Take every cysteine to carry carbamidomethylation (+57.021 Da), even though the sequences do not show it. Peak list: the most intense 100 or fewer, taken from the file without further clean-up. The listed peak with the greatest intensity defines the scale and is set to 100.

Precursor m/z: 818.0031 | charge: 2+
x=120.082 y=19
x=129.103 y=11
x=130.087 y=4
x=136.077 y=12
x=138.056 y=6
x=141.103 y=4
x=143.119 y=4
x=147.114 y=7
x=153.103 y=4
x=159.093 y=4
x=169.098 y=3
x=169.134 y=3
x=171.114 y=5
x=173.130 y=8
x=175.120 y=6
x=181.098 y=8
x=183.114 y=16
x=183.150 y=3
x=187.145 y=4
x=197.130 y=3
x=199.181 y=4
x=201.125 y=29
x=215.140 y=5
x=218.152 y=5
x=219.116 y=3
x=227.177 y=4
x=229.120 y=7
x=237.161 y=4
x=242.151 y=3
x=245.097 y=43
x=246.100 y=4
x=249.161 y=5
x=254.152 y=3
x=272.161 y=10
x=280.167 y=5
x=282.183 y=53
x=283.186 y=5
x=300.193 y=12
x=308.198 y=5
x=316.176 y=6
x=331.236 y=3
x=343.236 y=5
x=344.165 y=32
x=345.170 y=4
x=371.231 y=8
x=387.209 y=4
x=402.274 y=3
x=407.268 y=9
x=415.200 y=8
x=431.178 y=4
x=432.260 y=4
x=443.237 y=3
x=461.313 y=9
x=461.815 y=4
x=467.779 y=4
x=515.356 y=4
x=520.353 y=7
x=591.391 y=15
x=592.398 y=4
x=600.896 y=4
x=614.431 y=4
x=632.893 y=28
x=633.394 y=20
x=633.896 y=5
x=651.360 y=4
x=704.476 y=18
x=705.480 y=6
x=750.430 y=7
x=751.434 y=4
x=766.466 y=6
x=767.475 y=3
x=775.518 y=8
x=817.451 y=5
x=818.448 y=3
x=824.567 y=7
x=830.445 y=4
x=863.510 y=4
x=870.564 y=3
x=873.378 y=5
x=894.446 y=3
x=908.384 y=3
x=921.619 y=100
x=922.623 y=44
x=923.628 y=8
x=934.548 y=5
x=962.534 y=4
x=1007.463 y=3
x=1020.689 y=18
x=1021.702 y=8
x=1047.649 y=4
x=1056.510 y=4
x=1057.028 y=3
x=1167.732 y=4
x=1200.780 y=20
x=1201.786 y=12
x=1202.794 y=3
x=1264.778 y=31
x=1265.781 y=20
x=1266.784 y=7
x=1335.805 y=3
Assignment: VTVAPM[Oxidation]VPPIVLAIAK
Match probability: 0.99
Next best: nothing close
Modified residues: oxidation on M6; Molecular formula: C77H135N17O19S; Theoretical neutral mass: 1633.9841 Da; Error: +4.6 ppm; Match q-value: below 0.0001; Order not shown by the fragments: V1-T2, P9-I10
Assignments: 129.10 (y1-H2O) | 130.09 (y1-NH3) | 141.10 (int. AP-CO) | 143.12 (int. VA-CO) | 147.11 (y1) | 169.10 (int. AP) | 169.13 (int. VP-CO) | 171.11 (int. VA) | 173.13 (a2) | 183.11 (b2-H2O) | 197.13 (int. VP) | 201.13 (b2) | 218.15 (y2) | 245.10 (int. PM[Oxidation]) | 246.10 (int. PM[Oxidation] M+1) | 254.15 (int. TVA-H2O) | 272.16 (int. TVA) | 282.18 (b3-H2O) | 283.19 (b3-H2O M+1) | 300.19 (b3) | 308.20 (int. PPI) | 331.24 (y3) | 343.24 (a4) | 344.17 (int. PM[Oxidation]V) | 345.17 (int. PM[Oxidation]V M+1) | 371.23 (b4) | 402.27 (y4) | 407.27 (int. VPPI) | 461.31 (y9++) | 461.82 (y9++ M+1) | 515.36 (y5) | 520.35 (int. PPIVL) | 591.39 (int. PPIVLA) | 592.40 (int. PPIVLA M+1) | 600.90 (y12-CH4SO++) | 614.43 (y6) | 632.89 (y12++) | 633.39 (y12++ M+1) | 633.90 (y12++ M+2) | 651.36 (int. PM[Oxidation]VPPI) | 824.57 (y8) | 921.62 (y9) | 922.62 (y9 M+1) | 923.63 (y9 M+2) | 1020.69 (y10) | 1167.73 (y11) | 1200.78 (y12-CH4SO) | 1201.79 (y12-CH4SO M+1) | 1202.79 (y12-CH4SO M+2) | 1264.78 (y12) | 1265.78 (y12 M+1) | 1266.78 (y12 M+2) | 1335.81 (y13)

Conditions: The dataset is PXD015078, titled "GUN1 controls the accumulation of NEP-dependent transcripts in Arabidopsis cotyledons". The material is from Arabidopsis thaliana. Experimental condition: strain: Col-0; genotype: wild type; material: seedlings (cotyledons); treatment: lincomycin; time: 6 days after sowing; extract: soluble protein fraction. For digestion, trypsin was used. Measurements were performed with Q Exactive as the instrument.